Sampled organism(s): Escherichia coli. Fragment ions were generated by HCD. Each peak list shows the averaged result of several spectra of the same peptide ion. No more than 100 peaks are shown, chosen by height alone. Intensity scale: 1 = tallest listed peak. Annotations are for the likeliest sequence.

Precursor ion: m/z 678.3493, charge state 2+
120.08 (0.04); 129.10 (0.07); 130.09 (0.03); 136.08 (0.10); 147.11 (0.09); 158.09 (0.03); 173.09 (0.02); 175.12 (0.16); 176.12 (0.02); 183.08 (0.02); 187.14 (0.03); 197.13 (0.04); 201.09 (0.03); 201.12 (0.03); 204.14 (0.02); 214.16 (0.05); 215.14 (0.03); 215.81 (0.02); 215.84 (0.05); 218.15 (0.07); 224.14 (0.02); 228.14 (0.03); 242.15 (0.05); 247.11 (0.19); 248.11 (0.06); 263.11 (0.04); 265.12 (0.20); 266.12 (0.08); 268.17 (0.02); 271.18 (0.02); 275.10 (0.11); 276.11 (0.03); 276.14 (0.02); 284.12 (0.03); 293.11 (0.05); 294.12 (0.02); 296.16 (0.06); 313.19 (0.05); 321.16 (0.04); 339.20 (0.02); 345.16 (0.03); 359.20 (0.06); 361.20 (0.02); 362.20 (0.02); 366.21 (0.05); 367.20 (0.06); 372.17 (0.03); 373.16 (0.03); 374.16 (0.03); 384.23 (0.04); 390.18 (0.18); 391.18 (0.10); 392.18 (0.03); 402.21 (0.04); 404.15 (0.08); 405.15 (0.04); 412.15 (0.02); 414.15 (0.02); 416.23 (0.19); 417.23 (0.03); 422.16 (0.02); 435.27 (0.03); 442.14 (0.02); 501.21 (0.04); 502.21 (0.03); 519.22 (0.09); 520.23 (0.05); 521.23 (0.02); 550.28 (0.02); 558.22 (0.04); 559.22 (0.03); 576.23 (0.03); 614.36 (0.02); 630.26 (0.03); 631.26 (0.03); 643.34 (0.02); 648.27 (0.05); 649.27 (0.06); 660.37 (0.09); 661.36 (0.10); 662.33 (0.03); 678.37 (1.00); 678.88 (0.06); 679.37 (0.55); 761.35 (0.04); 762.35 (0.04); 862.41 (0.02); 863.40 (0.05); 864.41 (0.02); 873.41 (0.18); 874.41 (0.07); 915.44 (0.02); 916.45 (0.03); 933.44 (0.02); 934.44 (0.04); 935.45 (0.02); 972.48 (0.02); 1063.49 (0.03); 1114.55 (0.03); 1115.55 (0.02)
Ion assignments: 873.41 = y8; 175.12 = y1; 874.41 = y8 iso1; 367.20 = b4-NH3; 296.16 = b3-NH3; 242.15 = b2; 366.21 = b4-H2O; 214.16 = a2; 313.19 = b3; 384.23 = b4; 402.21 = y3; 284.12 = int(ADP); 1114.55 = y11; 158.09 = y1-NH3; 339.20 = int(AAVP); 268.17 = int(AVP); 972.48 = y9; 176.12 = y1 iso1; 1115.55 = y11 iso1; 224.14 = b2-H2O
Possible sequences: {"QLAAVPSTADPS(carb)R": "99%"}
Chemical formula: C56H94N18O21; Monoisotopic mass: 1354.6841 Da; Intensity explained: 16%